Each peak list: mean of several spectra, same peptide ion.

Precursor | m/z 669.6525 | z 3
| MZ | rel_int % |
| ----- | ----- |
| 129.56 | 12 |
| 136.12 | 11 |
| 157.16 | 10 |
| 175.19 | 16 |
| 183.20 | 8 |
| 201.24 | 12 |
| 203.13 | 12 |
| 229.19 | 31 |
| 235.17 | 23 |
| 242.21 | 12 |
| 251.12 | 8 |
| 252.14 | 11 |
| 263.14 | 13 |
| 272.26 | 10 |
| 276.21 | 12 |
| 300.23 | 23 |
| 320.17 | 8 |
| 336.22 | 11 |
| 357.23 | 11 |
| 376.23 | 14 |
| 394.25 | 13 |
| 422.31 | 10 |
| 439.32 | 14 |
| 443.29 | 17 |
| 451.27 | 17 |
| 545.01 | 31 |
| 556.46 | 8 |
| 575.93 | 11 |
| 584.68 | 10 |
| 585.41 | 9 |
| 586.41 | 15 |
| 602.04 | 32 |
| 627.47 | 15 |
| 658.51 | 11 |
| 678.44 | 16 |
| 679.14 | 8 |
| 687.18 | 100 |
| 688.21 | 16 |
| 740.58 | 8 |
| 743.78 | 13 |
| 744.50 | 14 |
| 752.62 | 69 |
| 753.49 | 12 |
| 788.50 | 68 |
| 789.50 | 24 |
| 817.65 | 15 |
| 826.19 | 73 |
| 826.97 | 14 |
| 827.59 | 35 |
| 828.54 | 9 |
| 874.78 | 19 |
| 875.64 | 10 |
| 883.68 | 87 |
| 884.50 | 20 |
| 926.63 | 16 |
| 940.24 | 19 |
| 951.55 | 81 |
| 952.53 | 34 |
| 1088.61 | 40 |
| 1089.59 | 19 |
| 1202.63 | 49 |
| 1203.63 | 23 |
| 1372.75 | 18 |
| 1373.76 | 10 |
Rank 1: GALDFMGINHYTTFYTR
Certainty: near certain, 99%
Competing matches: n/a
Mods: none
Formula: C92H131N23O26S
Calculated monoisotopic mass: 2005.9356 Da
Bond coverage: 14 of 16
Order taken from the database: G1-A2
Marked peaks:
- Imm-Y, 136.12
- y1-H2O, 157.16
- y1, 175.19
- b3, 242.21
- y2, 276.21
- b4, 357.23
- b8-H2O 2+, 394.25
- y3-NH3, 422.31
- y3, 439.32
- b9-H2O 2+, 451.27
- y8 2+, 545.01
- y4, 586.41
- y9 2+, 602.04
- y10 2+, 658.51
- y11 2+, 687.18
- y12 2+, 752.62
- y6, 788.50
- y6 isotope, 789.50
- y13 2+, 826.19
- y14 2+, 883.68
- y15 2+, 940.24
- y7, 951.55
- y7 isotope, 952.53
- y8, 1088.61
- y8 isotope, 1089.59
- y9, 1202.63
- y9 isotope, 1203.63
- y11, 1372.75
- y11 isotope, 1373.76

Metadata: The sample analysed here came from Zea mays. Acquired with HCD fragmentation. MS2 resolution: low (0.5 m/z tolerance).